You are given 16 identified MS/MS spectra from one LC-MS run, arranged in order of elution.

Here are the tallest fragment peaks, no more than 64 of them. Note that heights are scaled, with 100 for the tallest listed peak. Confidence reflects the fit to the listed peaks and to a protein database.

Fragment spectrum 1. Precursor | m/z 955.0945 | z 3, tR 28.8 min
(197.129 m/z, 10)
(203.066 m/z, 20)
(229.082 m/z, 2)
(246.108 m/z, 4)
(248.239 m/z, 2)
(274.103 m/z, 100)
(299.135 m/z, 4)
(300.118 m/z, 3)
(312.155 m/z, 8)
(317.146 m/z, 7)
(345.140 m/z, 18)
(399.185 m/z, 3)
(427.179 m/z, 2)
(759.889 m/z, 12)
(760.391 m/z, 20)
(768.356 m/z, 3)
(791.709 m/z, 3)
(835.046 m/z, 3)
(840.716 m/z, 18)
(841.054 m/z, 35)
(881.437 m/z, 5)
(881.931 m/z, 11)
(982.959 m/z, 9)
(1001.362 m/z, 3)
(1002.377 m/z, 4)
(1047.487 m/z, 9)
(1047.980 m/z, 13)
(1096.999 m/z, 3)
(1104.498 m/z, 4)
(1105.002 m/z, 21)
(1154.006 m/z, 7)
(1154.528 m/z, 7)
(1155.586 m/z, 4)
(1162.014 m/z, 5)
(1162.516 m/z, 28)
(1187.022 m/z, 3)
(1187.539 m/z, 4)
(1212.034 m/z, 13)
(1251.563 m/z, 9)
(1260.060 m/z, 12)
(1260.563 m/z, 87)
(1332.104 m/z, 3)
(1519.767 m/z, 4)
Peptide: SDAAPVDDESDQDHARPPRPAATTGSAE (0.90)
Modifications: none | Precursor error: -1.2 ppm | Backbone bonds with an ion: 7 of 27 | Protein: Transcription termination/antitermination protein NusA (nusA, A0A9R0P2C2) | Protein's organism: Amycolatopsis mediterranei | Measured neutral mass: 2862.262 Da
Annotation:
203.066,b2
246.108,a3
274.103,b3
312.155,internal PVD
317.146,a4
345.140,b4
427.179,internal PVDD
759.889,y15++
760.391,y15++ M+1
881.437,y17++
1104.498,y21++
1162.014,y22++
1251.563,y24-NH3++
1260.060,y24++

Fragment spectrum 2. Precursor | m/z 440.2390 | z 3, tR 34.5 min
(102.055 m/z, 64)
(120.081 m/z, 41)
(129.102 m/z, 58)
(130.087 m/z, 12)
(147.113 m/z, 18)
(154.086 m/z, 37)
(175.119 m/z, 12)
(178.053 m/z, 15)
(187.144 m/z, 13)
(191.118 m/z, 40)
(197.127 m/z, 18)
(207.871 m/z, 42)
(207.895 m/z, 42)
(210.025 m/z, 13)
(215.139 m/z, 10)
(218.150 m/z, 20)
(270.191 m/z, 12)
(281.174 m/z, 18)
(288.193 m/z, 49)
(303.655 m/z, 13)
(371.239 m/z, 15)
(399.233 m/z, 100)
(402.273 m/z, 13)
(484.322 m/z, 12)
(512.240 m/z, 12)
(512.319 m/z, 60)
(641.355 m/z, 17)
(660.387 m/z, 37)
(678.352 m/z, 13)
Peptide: RLEIEEM[Oxidation]ALAK (0.99)
Modifications: oxidation on M7 | Precursor error: -0.8 ppm | Backbone bonds with an ion: 7 of 10 | Protein: Chaperone protein ClpB (clpB, A0A9R0P8C6) | Protein's organism: Amycolatopsis mediterranei | Measured neutral mass: 1317.695 Da
Annotation:
102.055,imm(E)
129.102,y1-H2O
130.087,y1-NH3
147.113,y1
191.118,b3-H2O++
218.150,y2
270.191,b2
371.239,a3
399.233,b3
402.273,y4
484.322,a4
512.319,b4
641.355,b5
678.352,y6

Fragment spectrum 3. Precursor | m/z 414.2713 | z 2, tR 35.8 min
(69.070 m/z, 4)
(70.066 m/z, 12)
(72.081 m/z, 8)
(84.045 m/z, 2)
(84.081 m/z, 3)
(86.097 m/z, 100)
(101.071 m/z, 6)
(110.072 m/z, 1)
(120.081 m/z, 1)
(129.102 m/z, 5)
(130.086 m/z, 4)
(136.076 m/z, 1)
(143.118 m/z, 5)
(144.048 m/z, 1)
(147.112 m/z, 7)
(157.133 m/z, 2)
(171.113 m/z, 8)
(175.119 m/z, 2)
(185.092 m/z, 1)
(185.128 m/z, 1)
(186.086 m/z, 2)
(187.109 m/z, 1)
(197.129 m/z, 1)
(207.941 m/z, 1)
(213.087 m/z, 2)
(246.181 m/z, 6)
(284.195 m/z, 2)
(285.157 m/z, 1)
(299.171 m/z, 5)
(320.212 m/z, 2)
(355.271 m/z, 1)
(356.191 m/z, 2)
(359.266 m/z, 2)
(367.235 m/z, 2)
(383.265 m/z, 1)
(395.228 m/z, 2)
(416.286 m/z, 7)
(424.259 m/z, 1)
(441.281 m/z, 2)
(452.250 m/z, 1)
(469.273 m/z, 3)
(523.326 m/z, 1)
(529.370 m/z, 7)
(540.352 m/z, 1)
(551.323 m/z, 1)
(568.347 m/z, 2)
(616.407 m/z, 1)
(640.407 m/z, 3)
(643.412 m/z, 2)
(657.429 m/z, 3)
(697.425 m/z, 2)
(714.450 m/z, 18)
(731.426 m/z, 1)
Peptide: IGQLGLVK (0.99)
Modifications: none | Precursor error: +0.5 ppm | Backbone bonds with an ion: 7 of 7 | Protein: Alanine--tRNA ligase (alaS, A0A9R0NV71) | Protein's organism: Amycolatopsis mediterranei | Measured neutral mass: 826.528 Da
Annotation:
72.081,imm(V)
84.045,imm(Q-NH3)
84.081,imm(K-NH3)
86.097,imm(L/I)
101.071,imm(Q)
129.102,y1-H2O
130.086,y1-NH3
143.118,a2
147.112,y1
171.113,b2
186.086,internal GQ
246.181,y2
284.195,internal LGL
299.171,b3
356.191,internal GQLG
359.266,y3
383.265,internal LGLV
395.228,b4-NH3
416.286,y4
441.281,a5
452.250,b5-NH3
469.273,b5
529.370,y5
640.407,y6-NH3
657.429,y6
697.425,y7-NH3
714.450,y7

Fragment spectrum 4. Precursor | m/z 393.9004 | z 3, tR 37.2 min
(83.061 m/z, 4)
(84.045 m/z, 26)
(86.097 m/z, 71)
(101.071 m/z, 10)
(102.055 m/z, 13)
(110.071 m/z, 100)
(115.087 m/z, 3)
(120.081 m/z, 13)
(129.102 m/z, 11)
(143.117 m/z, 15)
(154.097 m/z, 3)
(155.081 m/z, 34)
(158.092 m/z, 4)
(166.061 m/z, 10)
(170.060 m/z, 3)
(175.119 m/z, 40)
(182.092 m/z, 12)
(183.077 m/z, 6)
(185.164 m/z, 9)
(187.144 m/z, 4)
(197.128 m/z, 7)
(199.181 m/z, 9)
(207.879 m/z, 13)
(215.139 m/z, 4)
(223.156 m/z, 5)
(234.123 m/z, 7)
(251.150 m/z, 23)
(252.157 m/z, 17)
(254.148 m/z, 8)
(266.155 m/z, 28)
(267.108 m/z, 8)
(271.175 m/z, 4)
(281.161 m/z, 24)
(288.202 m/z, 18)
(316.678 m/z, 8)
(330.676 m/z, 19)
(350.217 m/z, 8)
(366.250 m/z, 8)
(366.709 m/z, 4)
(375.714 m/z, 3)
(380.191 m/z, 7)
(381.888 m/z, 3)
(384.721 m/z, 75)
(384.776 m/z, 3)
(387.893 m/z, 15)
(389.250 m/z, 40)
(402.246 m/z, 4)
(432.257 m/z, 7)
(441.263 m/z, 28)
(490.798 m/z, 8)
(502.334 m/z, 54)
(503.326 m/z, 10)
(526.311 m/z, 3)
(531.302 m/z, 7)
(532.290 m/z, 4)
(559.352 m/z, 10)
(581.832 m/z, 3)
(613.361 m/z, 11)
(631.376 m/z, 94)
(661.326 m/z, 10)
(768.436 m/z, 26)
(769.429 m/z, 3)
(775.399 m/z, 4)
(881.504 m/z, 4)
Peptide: QAVLHELTLR (0.99)
Modifications: none | Precursor error: +1.9 ppm | Backbone bonds with an ion: 9 of 9 | Protein: SurA-like protein (RAM_42195, A0A9R0P5Y0) | Protein's organism: Amycolatopsis mediterranei | Measured neutral mass: 1178.679 Da
Annotation:
84.045,imm(E-H2O)
86.097,imm(L/I)
101.071,a1
102.055,imm(E)
110.071,imm(H)
158.092,y1-NH3
175.119,y1
182.092,b2-H2O
183.077,b2-NH3
187.144,internal LT-CO
197.128,internal LT-H2O
215.139,internal LT
223.156,internal LH-CO
251.150,internal LH
266.155,b5-H2O++
267.108,internal HE
271.175,a3
281.161,b3-H2O
288.202,y2
330.676,b6-H2O++
350.217,internal VLH
375.714,y6-H2O++
380.191,internal LHE
384.721,y6++
387.893,p-H2O+++
389.250,y3
432.257,y7-H2O++
441.263,y7++
490.798,y8++
502.334,y4
526.311,y9++
531.302,b5-H2O
532.290,b5-NH3
613.361,y5-H2O
631.376,y5
661.326,b6-NH3
768.436,y6

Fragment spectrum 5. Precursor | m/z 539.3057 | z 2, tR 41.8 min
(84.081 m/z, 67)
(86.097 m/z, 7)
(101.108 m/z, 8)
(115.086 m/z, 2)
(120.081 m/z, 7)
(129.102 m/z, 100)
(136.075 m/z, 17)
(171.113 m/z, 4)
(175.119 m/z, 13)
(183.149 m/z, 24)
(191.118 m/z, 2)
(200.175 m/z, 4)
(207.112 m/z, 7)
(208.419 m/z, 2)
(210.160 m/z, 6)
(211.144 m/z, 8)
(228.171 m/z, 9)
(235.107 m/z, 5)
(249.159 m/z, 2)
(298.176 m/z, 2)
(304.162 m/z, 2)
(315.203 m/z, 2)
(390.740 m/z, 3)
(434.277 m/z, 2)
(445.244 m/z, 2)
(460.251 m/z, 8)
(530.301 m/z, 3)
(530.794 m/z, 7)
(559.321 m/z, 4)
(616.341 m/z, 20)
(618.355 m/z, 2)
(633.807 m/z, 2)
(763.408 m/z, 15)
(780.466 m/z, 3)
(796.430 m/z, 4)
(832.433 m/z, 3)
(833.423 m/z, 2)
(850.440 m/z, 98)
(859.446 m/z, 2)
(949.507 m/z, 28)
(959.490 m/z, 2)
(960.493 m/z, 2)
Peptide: KVSFGVGVER (0.99)
Modifications: none | Precursor error: -0.9 ppm | Backbone bonds with an ion: 8 of 9 | Protein: Large ribosomal subunit protein bL19 (rplS, A0A9R0U7B2) | Protein's organism: Amycolatopsis mediterranei | Measured neutral mass: 1076.597 Da
Annotation:
84.081,imm(K-NH3)
101.108,a1
120.081,imm(F)
175.119,y1
200.175,a2
207.112,internal SF-CO
210.160,b2-H2O
211.144,b2-NH3
228.171,b2
235.107,internal SF
298.176,b3-NH3
304.162,y2
315.203,b3
445.244,b4-NH3
460.251,y4
530.301,p-H2O++
530.794,p-NH3++
559.321,y5
616.341,y6
618.355,b6
763.408,y7
832.433,y8-H2O
850.440,y8
949.507,y9

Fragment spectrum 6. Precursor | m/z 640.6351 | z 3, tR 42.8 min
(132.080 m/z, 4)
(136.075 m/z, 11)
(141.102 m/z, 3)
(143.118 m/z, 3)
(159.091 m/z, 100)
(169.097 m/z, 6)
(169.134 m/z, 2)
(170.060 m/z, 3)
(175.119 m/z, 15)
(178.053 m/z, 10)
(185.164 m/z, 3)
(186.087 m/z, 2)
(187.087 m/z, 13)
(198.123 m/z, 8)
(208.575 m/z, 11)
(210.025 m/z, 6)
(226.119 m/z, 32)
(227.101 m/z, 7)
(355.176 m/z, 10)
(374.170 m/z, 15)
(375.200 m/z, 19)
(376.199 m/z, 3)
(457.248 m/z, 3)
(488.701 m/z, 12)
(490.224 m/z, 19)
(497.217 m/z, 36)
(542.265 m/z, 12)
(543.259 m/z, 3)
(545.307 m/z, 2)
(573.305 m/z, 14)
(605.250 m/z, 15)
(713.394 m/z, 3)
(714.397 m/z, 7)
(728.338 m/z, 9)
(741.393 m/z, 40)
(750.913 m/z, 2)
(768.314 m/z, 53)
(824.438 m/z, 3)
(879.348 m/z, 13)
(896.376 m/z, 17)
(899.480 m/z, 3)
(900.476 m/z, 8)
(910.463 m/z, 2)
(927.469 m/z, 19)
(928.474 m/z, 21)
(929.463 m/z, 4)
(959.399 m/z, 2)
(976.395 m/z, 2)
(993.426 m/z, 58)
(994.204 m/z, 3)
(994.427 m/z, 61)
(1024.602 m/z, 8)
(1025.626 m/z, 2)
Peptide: KAPEFPAWPQYDDAER (0.99)
Modifications: none | Precursor error: -0.8 ppm | Backbone bonds with an ion: 9 of 15 | Protein: 3-amino-5-hydroxybenzoate synthase (rifK, O52552) | Protein's organism: Amycolatopsis mediterranei | Measured neutral mass: 1918.883 Da
Annotation:
136.075,imm(Y)
141.102,internal AP-CO
159.091,imm(W)
169.097,internal AP
175.119,y1
198.123,internal PQ-CO
226.119,internal PQ
227.101,internal PE
355.176,internal PAW
374.170,internal PEF
375.200,y3
488.701,y8-NH3++
490.224,y4
497.217,y8++
545.307,a5
573.305,b5
605.250,y5
713.394,a7
728.338,internal PEFPAW
741.393,b7
768.314,y6
879.348,y7-NH3
896.376,y7
899.480,a8
927.469,b8
928.474,b8 M+1
976.395,y8-NH3
993.426,y8
994.427,y8 M+1

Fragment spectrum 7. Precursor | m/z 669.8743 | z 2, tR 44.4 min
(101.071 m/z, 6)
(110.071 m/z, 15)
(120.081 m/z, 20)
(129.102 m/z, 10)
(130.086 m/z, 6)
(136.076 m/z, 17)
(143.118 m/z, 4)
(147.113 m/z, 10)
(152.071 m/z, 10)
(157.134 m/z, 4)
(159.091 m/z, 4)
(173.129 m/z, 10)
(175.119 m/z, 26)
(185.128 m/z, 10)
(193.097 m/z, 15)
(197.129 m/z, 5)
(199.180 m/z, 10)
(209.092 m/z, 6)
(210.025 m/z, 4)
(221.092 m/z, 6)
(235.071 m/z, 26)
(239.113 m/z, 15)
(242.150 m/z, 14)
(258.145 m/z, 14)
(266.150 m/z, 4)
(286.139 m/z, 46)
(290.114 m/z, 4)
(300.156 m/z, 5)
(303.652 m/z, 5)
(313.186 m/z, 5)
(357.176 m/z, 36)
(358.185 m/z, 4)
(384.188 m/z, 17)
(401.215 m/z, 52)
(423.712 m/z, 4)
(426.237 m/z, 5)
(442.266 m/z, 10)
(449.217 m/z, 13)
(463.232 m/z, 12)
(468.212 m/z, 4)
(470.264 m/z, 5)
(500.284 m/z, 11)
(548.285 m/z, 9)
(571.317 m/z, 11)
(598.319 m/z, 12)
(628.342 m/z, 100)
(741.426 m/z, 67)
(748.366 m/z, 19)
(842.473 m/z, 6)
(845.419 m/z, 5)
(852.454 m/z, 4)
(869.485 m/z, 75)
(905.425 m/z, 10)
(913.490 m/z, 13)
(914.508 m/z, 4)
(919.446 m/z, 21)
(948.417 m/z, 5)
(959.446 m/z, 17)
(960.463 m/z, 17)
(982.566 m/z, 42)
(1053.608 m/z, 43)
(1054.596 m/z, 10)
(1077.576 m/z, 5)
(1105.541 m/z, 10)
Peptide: DGIALQIGAVPER (0.99)
Modifications: none | Precursor error: +2.8 ppm | Backbone bonds with an ion: 9 of 12 | Protein: Adenosine kinase (RAM_11155, A0A9R0U7K0) | Protein's organism: Amycolatopsis mediterranei | Measured neutral mass: 1337.734 Da
Annotation:
101.071,imm(Q)
157.134,internal IA-CO
175.119,y1
185.128,internal IA
197.129,internal VP
242.150,internal LQ
258.145,a3
286.139,b3
313.186,internal ALQ
357.176,b4
384.188,y3-NH3
401.215,y3
426.237,y8-H2O++
442.266,a5
470.264,b5
500.284,y4
571.317,y5
598.319,b6
628.342,y6
741.426,y7
852.454,y8-NH3
869.485,y8
982.566,y9
1053.608,y10

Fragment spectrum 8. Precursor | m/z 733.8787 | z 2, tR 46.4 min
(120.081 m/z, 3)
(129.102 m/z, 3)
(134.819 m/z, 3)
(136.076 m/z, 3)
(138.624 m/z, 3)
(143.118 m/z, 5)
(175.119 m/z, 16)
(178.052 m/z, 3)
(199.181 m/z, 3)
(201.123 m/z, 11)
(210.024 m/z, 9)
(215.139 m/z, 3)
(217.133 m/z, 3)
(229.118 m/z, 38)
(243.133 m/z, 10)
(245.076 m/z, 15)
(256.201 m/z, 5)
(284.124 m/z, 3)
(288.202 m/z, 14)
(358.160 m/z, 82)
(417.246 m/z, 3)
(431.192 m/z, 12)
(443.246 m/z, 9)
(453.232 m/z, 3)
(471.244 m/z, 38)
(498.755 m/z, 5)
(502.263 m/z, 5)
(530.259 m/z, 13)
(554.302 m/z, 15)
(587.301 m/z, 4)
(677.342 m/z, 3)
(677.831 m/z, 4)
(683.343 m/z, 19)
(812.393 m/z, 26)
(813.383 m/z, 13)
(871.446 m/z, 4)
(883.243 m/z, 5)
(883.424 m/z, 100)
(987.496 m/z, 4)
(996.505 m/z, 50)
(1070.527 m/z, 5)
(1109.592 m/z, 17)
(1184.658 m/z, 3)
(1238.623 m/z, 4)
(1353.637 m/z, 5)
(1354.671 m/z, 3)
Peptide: IDELIAEEHELR (0.99)
Modifications: none | Precursor error: +1.1 ppm | Backbone bonds with an ion: 11 of 11 | Protein: DUF2630 domain-containing protein (RAM_13545, A0A9R0NV58) | Protein's organism: Amycolatopsis mediterranei | Measured neutral mass: 1465.743 Da
Annotation:
175.119,y1
201.123,a2
215.139,internal EL-CO
229.118,b2
243.133,internal EL
245.076,internal DE
288.202,y2
358.160,b3
417.246,y3
443.246,a4
453.232,b4-H2O
471.244,b4
498.755,y8++
554.302,y4
677.342,y11++
683.343,y5
812.393,y6
883.424,y7
996.505,y8
1109.592,y9
1238.623,y10

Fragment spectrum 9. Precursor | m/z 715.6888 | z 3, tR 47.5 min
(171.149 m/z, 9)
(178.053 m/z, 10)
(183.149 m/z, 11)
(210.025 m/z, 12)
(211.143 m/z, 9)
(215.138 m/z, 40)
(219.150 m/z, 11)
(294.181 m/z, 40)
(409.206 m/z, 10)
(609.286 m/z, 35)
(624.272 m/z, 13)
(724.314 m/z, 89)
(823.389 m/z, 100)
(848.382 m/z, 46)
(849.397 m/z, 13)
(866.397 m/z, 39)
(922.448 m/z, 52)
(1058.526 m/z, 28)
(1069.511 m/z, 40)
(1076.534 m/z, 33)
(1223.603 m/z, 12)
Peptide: ELAEQHGTPLFVVDEADFK (0.90)
Modifications: none | Precursor error: +0.9 ppm | Backbone bonds with an ion: 8 of 18 | Protein: Diaminopimelate decarboxylase (lysA, A0A9R0P5C7) | Protein's organism: Amycolatopsis mediterranei | Measured neutral mass: 2144.045 Da
Annotation:
183.149,internal PL-CO
211.143,internal PL
215.138,a2
294.181,y2
409.206,y3
609.286,y5
724.314,y6
823.389,y7
848.382,b8-H2O
866.397,b8
922.448,y8
1058.526,b10-H2O
1069.511,y9
1076.534,b10
1223.603,b11

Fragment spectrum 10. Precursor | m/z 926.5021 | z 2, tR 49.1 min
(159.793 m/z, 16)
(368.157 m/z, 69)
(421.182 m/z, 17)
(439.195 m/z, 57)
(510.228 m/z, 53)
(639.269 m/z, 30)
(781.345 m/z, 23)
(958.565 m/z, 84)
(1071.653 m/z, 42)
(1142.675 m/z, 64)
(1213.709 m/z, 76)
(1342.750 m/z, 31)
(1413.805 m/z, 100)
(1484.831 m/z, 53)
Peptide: ETHAAEAAITQAVTVLAR (0.90)
Modifications: none | Precursor error: +2.5 ppm | Backbone bonds with an ion: 7 of 17 | Protein: Lipase (RAM_01600, A0A9R0NQM0) | Protein's organism: Amycolatopsis mediterranei | Measured neutral mass: 1850.990 Da
Annotation:
368.157,b3
421.182,b4-H2O
439.195,b4
510.228,b5
639.269,b6
781.345,b8
958.565,y9
1071.653,y10
1142.675,y11
1213.709,y12
1342.750,y13
1413.805,y14
1484.831,y15

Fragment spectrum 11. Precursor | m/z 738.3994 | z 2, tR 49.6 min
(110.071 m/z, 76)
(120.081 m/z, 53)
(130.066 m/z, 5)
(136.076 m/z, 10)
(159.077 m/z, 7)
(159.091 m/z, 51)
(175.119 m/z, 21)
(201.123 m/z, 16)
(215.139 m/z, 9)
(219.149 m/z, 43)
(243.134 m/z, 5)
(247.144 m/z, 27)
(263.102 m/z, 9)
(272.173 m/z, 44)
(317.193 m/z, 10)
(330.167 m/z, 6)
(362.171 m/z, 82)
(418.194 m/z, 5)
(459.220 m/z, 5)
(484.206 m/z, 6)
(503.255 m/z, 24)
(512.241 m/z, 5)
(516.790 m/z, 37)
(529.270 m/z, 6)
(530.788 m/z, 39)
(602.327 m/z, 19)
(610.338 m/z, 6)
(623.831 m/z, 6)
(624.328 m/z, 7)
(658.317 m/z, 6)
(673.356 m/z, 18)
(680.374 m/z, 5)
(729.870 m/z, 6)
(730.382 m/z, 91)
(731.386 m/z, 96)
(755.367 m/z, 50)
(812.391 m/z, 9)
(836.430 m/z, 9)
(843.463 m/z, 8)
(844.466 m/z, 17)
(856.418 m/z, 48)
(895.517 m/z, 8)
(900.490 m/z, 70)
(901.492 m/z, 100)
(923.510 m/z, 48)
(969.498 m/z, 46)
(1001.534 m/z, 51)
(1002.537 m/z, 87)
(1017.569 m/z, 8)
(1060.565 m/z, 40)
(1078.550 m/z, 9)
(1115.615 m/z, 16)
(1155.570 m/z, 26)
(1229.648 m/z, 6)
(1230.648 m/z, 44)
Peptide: VFDLTGLGAVGEAAR (0.99)
Modifications: none | Precursor error: +4.2 ppm | Backbone bonds with an ion: 12 of 14 | Protein: Fatty acid desaturase (RAM_20980, A0A9R0NXX3) | Protein's organism: Amycolatopsis mediterranei | Measured neutral mass: 1474.784 Da
Annotation:
120.081,imm(F)
175.119,y1
219.149,a2
247.144,b2
317.193,y3
330.167,internal DLT
362.171,b3
503.255,y5
602.327,y6
673.356,y7
730.382,y8
843.463,y9
900.490,y10
1001.534,y11
1229.648,y13
1230.648,b13

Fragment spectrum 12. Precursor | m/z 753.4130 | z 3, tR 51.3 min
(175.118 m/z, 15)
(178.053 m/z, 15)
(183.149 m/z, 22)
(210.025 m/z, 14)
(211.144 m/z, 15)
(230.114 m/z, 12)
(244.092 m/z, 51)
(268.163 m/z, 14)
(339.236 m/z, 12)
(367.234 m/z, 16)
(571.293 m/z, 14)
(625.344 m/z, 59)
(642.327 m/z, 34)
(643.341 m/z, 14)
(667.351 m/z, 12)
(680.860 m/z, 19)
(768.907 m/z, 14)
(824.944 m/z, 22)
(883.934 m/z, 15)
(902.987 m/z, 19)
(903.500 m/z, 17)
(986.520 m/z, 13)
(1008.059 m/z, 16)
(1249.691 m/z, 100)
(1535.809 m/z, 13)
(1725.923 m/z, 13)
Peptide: DQPLGVLGTQPESVEHALLVR (0.90)
Modifications: none | Precursor error: +4.7 ppm | Backbone bonds with an ion: 6 of 20 | Protein: Thioredoxin reductase (RAM_21455, A0A9R0NY33) | Protein's organism: Amycolatopsis mediterranei | Measured neutral mass: 2257.217 Da
Annotation:
175.118,y1
183.149,internal PL-CO
211.144,internal PL
230.114,internal TQ
244.092,b2
268.163,internal PLG
367.234,internal PLGV
625.344,y11++
680.860,y12-NH3++
824.944,y15++
902.987,y17++
1008.059,y19++
1249.691,y11
1535.809,y14

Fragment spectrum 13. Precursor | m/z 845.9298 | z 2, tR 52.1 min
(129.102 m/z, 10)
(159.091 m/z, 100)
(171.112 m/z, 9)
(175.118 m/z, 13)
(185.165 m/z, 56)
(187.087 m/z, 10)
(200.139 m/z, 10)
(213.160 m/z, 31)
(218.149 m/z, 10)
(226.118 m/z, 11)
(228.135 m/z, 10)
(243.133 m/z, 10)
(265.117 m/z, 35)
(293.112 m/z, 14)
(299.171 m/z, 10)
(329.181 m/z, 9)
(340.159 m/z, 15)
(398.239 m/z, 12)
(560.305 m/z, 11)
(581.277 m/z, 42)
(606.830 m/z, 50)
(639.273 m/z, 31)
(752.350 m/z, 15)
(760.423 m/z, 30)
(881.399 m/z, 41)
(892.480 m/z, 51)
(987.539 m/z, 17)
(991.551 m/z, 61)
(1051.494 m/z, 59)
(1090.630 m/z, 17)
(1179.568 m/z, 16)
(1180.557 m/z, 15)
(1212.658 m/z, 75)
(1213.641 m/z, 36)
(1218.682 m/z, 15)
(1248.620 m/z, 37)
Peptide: EYWPQNITVNVEAK (0.90)
Modifications: none | Precursor error: +5.2 ppm | Backbone bonds with an ion: 6 of 13 | Protein: Ykud domain-containing protein (RAM_02320, A0A9R0NQX6) | Protein's organism: Amycolatopsis mediterranei | Measured neutral mass: 1689.845 Da
Annotation:
129.102,y1-H2O
159.091,imm(W)
200.139,y2-H2O
218.149,y2
265.117,a2
293.112,b2
329.181,y3-H2O
340.159,internal PQN
560.305,y5
606.830,y11++
760.423,y7
987.539,y9
1212.658,y11

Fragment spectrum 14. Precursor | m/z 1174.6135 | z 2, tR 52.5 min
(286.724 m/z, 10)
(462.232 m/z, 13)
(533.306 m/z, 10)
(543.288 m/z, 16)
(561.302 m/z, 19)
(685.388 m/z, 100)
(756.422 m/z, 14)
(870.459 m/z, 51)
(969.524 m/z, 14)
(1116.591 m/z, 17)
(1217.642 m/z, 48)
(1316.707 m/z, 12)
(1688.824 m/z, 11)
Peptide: GVFTGVVEDQVTFVNAPQLAEK (0.90)
Modifications: none | Precursor error: +2.8 ppm | Backbone bonds with an ion: 10 of 21 | Protein: D-3-phosphoglycerate dehydrogenase (RAM_08605, A0A9R0U723) | Protein's organism: Amycolatopsis mediterranei | Measured neutral mass: 2347.212 Da
Annotation:
462.232,b5
533.306,a6
543.288,b6-H2O
561.302,b6
685.388,y6
756.422,y7
870.459,y8
969.524,y9
1116.591,y10
1217.642,y11
1316.707,y12
1688.824,y15

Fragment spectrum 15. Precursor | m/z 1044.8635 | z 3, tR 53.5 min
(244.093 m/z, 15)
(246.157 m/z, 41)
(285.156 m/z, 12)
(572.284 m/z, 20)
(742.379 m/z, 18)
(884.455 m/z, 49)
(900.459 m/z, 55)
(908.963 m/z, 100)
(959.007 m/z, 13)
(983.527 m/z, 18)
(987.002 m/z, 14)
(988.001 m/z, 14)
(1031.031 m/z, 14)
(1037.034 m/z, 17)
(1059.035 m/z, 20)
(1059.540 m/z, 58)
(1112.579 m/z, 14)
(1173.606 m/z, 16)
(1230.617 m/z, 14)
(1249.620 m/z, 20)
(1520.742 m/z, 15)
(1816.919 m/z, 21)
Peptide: NGIDQFLDLGSGVPTVGNVHEVAAAVNPDAR (0.90)
Modifications: none | Precursor error: +1.6 ppm | Backbone bonds with an ion: 11 of 30 | Protein: Methyltransferase (RAM_02040, A0A9R0NQR2) | Protein's organism: Amycolatopsis mediterranei | Measured neutral mass: 3131.569 Da
Annotation:
244.093,internal DQ
246.157,y2
285.156,b3
572.284,y5
742.379,y7
884.455,y9
900.459,y18-NH3++
908.963,y18++
983.527,y10
987.002,y20++
1059.035,y22++
1112.579,y11
1249.620,y12
1816.919,y18

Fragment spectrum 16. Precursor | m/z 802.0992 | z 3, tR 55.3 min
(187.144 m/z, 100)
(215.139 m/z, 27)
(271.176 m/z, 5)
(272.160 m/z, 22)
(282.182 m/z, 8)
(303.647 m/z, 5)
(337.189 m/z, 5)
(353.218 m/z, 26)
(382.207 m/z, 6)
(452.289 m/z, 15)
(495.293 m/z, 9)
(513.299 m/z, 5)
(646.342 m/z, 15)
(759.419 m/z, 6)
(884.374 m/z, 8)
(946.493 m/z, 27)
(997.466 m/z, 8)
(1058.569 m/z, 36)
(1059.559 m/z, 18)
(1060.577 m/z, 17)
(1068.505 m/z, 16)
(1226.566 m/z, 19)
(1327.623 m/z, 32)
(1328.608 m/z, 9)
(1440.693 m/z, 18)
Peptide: TLGAGLPLAAVLTSAAIEQEAHDR (0.90)
Modifications: none | Precursor error: -0.0 ppm | Backbone bonds with an ion: 9 of 23 | Protein: 2,2-dialkylglycine decarboxylase (RAM_01410, A0A9R0NQI0) | Protein's organism: Amycolatopsis mediterranei | Measured neutral mass: 2403.276 Da
Annotation:
187.144,a2
215.139,b2
272.160,b3
282.182,internal PLA
353.218,internal PLAA
382.207,b5-H2O
495.293,b6-H2O
513.299,b6
884.374,y7
946.493,y18++
997.466,y8
1058.569,y21-NH3++
1068.505,y9
1226.566,y11
1327.623,y12
1440.693,y13

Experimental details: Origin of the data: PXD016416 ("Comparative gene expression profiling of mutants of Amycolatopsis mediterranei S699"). The sample was prepared from Amycolatopsis mediterranei S699. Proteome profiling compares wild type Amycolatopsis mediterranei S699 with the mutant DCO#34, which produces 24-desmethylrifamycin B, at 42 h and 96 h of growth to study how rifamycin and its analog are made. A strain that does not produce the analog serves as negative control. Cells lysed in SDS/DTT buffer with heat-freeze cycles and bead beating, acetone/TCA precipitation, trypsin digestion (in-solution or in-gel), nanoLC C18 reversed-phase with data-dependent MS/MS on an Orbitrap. Sample conditions: material: cells. The protease used was trypsin. These spectra were measured on Q Exactive.